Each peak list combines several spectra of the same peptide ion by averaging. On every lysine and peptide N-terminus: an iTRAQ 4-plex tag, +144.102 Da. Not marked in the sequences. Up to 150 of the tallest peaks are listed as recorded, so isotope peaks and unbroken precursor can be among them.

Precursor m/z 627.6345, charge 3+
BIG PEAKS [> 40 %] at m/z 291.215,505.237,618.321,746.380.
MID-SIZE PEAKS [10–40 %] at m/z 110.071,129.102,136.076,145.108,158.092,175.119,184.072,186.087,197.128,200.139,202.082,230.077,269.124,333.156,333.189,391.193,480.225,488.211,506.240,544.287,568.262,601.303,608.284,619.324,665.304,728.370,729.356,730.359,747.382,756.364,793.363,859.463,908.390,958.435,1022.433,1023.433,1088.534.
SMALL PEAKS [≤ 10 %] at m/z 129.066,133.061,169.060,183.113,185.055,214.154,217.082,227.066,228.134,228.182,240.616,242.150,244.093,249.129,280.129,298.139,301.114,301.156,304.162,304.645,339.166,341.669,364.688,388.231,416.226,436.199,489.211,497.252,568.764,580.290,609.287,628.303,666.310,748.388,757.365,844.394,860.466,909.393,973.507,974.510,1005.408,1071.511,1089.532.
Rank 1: STM[Oxidation]QGQDNIQINSER
Probability correct: 99%
Mods: oxidation on M3; Backbone bonds with an ion: 13 of 14; Order not fixed by the main ion series: S1-T2
Explained peaks: intact tag = 145.108; y1-NH3 = 158.092; y1 = 175.119; int(NS-H2O) = 184.072; int(QG) = 186.087; int(NI-CO) = 200.139; int(NS) = 202.082; int(IQ-CO) = 214.154; int(SE) = 217.082; int(NI) = 228.134; int(DN) = 230.077; int(IQ) = 242.150; int(QD) = 244.093; int(GQD) = 301.114; y2 = 304.162; b2 = 333.189; y6-H2O(2+) = 364.688; y3 = 391.193; b3-CH4SO = 416.226; b3 = 480.225; y4-NH3 = 488.211; y4-NH3+i = 489.211; y4 = 505.237; y4+i = 506.240; b4-CH4SO = 544.287; a4 = 580.290; b5-CH4SO = 601.303; b4 = 608.284; b4+i = 609.287; y5 = 618.321; y5+i = 619.324; b5 = 665.304; b5+i = 666.310; y6-H2O = 728.370; y6-NH3 = 729.356; y6-NH3+i = 730.359; y6 = 746.380; y6+i = 747.382; y6+2i = 748.388; b6 = 793.363; b7-CH4SO = 844.394; y7 = 859.463; y7+i = 860.466; b7 = 908.390; b7+i = 909.393; b8-CH4SO = 958.435; y8 = 973.507; y8+i = 974.510; b8-NH3 = 1005.408; b8 = 1022.433; b8+i = 1023.433; y9-NH3 = 1071.511; y9 = 1088.534; y9+i = 1089.532

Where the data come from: The sample is from Plasmodium falciparum. The spectra were recorded with HCD fragmentation.